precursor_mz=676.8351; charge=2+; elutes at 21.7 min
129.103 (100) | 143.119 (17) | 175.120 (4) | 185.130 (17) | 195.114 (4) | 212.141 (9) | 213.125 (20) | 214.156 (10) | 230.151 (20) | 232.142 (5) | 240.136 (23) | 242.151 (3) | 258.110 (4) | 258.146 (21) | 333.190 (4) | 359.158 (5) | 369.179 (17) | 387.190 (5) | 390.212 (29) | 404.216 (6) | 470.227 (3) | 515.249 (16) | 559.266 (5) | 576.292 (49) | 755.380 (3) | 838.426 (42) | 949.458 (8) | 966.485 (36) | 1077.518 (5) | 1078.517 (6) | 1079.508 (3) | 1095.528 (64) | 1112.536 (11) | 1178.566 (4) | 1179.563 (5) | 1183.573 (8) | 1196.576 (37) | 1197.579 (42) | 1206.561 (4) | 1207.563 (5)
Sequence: [Carbamidomethyl]-VTEQYVWGTGR
Estimated probability: 80%
Neutral mass: 1351.656 Da
Peak identities:
- a1, 129.10
- y1, 175.12
- a2, 230.15
- y2, 232.14
- b2-18, 240.14
- int(EQ), 258.11
- b2, 258.15
- y3, 333.19
- int(TEQ), 359.16
- b3-18, 369.18
- b3, 387.19
- y4, 390.21
- b4, 515.25
- y5-17, 559.27
- y5, 576.29
- y7, 838.43
- y8-17, 949.46
- y8, 966.49
- y9-18, 1077.52
- y9-18 isotope, 1078.52
- y9, 1095.53
- y10, 1196.58
- y10 isotope, 1197.58

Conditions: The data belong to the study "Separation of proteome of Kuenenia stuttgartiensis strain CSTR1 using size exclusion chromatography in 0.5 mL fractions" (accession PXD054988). This one is from Candidatus Kuenenia stuttgartensis. Recorded for this sample: run type: fraction series; strain: CSTR1; material: cell extract; extract: size exclusion fraction F4 (0.5 mL); fraction: F4. Digestion: trypsin. Setup: Orbitrap Fusion, HCD.